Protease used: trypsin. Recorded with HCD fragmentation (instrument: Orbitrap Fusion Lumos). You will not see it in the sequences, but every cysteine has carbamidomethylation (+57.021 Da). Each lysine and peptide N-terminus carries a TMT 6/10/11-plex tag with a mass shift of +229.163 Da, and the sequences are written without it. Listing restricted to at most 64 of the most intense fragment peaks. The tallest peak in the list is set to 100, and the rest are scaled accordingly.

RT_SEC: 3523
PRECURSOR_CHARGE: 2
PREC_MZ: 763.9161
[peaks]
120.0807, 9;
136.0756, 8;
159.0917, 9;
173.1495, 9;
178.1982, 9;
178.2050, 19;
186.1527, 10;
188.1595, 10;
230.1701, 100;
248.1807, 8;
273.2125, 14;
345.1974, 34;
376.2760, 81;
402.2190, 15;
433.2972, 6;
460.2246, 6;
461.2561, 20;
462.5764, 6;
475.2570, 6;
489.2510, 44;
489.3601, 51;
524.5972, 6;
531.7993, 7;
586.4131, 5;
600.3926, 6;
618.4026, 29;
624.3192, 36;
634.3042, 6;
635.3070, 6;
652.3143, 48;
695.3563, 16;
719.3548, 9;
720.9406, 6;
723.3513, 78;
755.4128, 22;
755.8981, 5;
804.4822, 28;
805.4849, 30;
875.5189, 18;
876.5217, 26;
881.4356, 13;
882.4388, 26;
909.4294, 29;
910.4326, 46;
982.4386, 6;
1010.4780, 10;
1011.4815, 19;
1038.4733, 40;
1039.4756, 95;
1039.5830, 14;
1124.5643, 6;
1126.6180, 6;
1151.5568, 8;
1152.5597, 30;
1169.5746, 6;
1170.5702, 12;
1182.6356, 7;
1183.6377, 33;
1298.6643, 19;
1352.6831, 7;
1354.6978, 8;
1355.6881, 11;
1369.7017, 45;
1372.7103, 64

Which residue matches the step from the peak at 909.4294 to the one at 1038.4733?
Spacing 129.0439 -> glutamate (E), residue mass 129.0426.

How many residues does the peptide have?
Number of residues: 9.

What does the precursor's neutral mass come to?
1525.818 Da [(m/z − 1.00728) × 2].

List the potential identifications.
DGSYAWEIK
Confidence: 0.99

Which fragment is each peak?
immonium Y = 136.0756, immonium W = 159.0917, whole tag = 230.1701, b1 = 345.1974, y1 = 376.2760, b2 = 402.2190, a3 = 461.2561, b3 = 489.2510, y2 = 489.3601, y3-H2O = 600.3926, y3 = 618.4026, a4 = 624.3192, b4-H2O = 634.3042, b4 = 652.3143, a5 = 695.3563, b5 = 723.3513, y4 = 804.4822, y5 = 875.5189, a6 = 881.4356, b6 = 909.4294, a7 = 1010.4780, b7 = 1038.4733, b8 = 1151.5568, y8 = 1182.6356

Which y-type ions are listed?
y1, y2, y3, y4, y5 and y8.

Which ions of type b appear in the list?
b1, b2, b3, b4, b5, b6, b7 and b8.